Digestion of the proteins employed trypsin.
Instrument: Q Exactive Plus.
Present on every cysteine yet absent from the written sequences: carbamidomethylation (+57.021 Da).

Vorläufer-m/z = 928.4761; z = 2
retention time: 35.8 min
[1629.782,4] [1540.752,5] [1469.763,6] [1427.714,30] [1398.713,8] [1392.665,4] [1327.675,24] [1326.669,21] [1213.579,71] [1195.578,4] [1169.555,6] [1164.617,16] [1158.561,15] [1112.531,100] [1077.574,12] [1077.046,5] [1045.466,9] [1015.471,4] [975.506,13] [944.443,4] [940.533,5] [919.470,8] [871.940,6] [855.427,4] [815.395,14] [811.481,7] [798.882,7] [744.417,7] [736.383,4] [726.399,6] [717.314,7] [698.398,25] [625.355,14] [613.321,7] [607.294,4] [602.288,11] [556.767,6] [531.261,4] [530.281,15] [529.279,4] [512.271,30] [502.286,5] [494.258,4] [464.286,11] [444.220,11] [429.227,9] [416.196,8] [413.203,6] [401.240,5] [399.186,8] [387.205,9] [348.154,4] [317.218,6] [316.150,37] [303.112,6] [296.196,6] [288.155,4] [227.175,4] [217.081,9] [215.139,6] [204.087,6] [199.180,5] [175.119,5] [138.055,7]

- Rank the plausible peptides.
  ILCAAYSHELPHFGIK
Estimated probability: 0.99

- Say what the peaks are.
  y(6) (698.398), y(11) (1327.675), y(10) (1164.617), b(10) (1158.561), y(14)(2+) (815.395), y(9) (1077.574), y(4) (464.286), b(9) (1045.466), b(3) (387.205), int. LCAA (416.196), parent-H2O(2+) (919.470), y(12) (1398.713), y(7) (811.481), b(14)(2+) (798.882), int. CAA (303.112), y(3) (317.218), y(13) (1469.763), y(15)(2+) (871.940), a(2) (199.180), y(8) (940.533), b(15)(2+) (855.427), b(2) (227.175), b(12) (1392.665), b(5) (529.279), y(14) (1629.782)
Likely co-fragmented peptide: TDVITITPANIDASPGDR (2+), giving y(1) (175.119), b(2) (217.081), b(3) (316.150), y(4) (444.220), b(5) (530.281), y(6) (602.288), y(7) (717.314), b(7) (744.417), y(9) (944.443), y(11) (1112.531), y(12) (1213.579), y(13) (1326.669), y(14) (1427.714)